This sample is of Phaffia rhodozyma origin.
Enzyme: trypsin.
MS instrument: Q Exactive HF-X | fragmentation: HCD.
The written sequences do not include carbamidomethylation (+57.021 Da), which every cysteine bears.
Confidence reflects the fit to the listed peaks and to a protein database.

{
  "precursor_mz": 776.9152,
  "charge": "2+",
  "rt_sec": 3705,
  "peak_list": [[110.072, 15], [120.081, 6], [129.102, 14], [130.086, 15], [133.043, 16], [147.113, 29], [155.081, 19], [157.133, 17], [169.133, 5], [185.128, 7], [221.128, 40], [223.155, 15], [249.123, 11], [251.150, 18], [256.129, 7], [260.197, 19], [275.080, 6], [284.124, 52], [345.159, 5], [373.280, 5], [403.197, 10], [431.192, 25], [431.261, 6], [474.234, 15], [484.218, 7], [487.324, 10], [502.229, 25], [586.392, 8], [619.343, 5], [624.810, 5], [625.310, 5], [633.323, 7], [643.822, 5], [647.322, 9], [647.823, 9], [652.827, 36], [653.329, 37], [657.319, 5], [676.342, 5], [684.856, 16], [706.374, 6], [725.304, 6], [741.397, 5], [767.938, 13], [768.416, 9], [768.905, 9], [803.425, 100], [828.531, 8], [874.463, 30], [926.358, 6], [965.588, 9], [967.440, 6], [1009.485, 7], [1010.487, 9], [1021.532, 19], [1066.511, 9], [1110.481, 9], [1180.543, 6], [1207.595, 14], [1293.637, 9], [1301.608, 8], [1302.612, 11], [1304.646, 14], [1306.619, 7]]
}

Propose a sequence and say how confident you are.
ALCNEHK(+114.04)VNLIK (99%)

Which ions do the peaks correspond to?
147.113 y1+ | 260.197 y2+ | 373.280 y3+ | 487.324 y4+ | 586.392 y5+ | 828.531 y6+ | 965.588 y7+ | 684.856 y10++ | 741.397 y11++ | 185.128 b2+ | 345.159 b3+ | 725.304 b6+ | 967.440 b7+ | 1066.511 b8+ | 1180.543 b9+ | 1293.637 b10+ | 647.322 b10++ | 129.102 y1-H2O+ | 130.086 y1-NH3+ | 676.342 y10-NH3++ | 157.133 a2+ | 110.072 Imm-H | 133.043 Imm-C(cam) | 647.823 b10++ isotope

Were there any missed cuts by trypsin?
There are none.